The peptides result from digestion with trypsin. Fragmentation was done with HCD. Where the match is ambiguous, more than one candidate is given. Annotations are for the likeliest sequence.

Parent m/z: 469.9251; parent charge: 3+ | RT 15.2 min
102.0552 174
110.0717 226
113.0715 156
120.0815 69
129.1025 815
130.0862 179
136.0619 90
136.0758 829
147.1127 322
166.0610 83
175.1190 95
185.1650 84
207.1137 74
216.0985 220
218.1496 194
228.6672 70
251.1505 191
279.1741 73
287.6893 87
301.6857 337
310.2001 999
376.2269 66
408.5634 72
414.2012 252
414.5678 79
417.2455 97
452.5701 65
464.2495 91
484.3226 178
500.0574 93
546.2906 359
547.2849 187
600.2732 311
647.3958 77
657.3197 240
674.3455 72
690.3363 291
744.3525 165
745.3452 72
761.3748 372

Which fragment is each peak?
y(1) +K	147.1127
y(2) +A	218.1496
y(4) +QA	417.2455
y(5) +E	546.2906
y(6) +Q	674.3455
y(7) +S	761.3748
b(2)++ +KK	129.1025
b(5) +GGL	484.3226
b(6) +Y	647.3958
y(1)-NH3	130.0862
y(6)-NH3	657.3197
y(7)-NH3	744.3525
precursor-NH3+++	464.2495
internal SQ	216.0985
imm(E)	102.0552
imm(Y)	136.0758

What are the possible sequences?
KKGGLYSQEQAAK
Posterior probability: 99%

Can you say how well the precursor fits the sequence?
Computed m/z 469.9245, giving +1.2 ppm error.

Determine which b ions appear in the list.
b2, b5 and b6.

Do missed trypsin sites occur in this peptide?
2 skipped, after K1 and K2.

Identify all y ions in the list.
y1, y2, y4, y5, y6 and y7.